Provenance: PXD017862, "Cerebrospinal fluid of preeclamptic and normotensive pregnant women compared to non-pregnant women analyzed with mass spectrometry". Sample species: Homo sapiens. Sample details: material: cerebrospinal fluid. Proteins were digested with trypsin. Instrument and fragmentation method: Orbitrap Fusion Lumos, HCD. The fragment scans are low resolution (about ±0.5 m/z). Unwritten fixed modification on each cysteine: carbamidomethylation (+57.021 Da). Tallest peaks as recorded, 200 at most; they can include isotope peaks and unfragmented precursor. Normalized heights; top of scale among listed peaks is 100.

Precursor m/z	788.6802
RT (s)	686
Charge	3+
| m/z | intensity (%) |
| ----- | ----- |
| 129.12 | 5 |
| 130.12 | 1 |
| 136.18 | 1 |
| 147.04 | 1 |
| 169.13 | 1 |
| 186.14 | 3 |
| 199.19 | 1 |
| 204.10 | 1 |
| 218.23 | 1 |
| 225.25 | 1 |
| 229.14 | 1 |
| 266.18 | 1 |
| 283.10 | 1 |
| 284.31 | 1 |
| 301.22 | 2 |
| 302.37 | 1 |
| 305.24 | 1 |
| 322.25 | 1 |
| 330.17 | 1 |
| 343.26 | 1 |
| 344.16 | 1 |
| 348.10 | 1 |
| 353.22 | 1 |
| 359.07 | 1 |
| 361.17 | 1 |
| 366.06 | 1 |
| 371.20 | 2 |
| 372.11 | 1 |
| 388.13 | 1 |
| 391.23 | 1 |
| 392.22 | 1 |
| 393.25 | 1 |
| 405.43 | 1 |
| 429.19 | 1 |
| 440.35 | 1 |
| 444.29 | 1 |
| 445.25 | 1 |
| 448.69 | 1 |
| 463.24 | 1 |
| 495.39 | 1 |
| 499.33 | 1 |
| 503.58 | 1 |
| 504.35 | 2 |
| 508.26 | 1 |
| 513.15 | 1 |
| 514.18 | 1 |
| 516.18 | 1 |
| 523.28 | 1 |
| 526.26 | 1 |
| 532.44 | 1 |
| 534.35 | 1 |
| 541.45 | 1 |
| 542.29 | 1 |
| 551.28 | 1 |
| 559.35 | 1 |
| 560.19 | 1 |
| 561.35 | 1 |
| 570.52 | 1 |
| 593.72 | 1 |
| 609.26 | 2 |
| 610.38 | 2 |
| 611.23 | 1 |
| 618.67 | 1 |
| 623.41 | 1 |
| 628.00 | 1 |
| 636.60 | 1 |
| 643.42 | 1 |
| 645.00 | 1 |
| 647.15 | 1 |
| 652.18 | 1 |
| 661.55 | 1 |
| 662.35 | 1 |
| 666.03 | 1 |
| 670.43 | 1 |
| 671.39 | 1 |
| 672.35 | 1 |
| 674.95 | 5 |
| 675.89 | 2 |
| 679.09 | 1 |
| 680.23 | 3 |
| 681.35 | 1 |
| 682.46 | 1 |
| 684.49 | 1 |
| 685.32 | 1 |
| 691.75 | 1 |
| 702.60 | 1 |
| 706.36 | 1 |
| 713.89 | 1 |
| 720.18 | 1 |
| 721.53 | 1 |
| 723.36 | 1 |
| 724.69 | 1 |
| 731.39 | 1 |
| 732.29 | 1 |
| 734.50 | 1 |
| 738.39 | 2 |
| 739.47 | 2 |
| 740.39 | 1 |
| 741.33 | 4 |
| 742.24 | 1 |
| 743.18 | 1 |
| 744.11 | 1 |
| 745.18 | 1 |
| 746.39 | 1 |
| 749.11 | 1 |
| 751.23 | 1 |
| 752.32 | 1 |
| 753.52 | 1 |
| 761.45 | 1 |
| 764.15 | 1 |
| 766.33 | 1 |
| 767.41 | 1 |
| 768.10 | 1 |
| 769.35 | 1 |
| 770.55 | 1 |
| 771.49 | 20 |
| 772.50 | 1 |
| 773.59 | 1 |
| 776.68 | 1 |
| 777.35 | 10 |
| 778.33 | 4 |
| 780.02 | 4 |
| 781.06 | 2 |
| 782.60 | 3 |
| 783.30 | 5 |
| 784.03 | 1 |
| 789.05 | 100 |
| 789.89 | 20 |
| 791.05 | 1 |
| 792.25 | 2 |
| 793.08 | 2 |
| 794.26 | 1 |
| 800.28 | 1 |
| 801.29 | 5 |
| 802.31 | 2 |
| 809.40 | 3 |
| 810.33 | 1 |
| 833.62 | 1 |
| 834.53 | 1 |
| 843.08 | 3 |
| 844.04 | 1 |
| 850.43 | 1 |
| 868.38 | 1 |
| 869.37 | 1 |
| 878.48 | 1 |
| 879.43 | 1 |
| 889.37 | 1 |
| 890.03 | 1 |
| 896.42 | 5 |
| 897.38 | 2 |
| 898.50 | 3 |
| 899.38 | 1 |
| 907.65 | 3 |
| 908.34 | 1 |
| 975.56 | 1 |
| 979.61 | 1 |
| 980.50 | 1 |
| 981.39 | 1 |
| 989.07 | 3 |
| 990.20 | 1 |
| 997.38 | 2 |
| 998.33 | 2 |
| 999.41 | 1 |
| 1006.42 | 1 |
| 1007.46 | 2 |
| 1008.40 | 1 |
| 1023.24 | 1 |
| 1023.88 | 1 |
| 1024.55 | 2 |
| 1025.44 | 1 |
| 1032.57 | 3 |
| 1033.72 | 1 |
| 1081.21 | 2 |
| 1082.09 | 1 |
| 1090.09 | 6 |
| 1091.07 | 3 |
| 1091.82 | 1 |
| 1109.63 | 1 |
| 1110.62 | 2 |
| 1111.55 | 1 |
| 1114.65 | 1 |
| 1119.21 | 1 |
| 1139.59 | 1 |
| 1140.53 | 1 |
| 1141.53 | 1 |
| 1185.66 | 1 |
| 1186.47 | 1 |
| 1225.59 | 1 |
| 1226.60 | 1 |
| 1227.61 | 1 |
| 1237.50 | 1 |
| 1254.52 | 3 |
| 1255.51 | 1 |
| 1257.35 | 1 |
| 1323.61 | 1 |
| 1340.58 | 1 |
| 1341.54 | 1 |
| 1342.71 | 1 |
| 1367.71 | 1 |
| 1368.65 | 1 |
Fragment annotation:
ion	m/z
y19^2+	1090.09
y8	896.42
y1-H2O	129.12
y16^2+	907.65
y7	809.40
b2	186.14
y15^2+	843.08
y17^2+	989.07
b6	680.23
y16-H2O^2+	898.50
y11	1254.52
b3	301.22
y6	738.39
y8 M+1	897.38
y3	371.20
y5	609.26
b10	1110.62
y9-NH3	1007.46
y9	1024.55
y11 M+1	1255.51
y7 M+1	810.33
y9 M+1	1025.44
y9-NH3 M+1	1008.40
y10	1139.59
b6 M+1	681.35
y4	508.26
y12	1367.71
b12	1340.58
b8	868.38
b11	1225.59
b11 M+1	1226.60
b10 M+1	1111.55
b12 M+1	1341.54
b5	551.28
y12 M+1	1368.65
y3 M+1	372.11
b4	388.13
Best candidate: GKDSYETSQ[Deamidated]LDDQSAETHSHK, probability 0.95
Calculated monoisotopic mass: 2363.0149 Da
Mass error: +1.6 ppm
Explained intensity: 19%
Backbone bonds with an ion: 16 of 20
Stretches of unproven order: G1-K2, T7-S8, S19-K21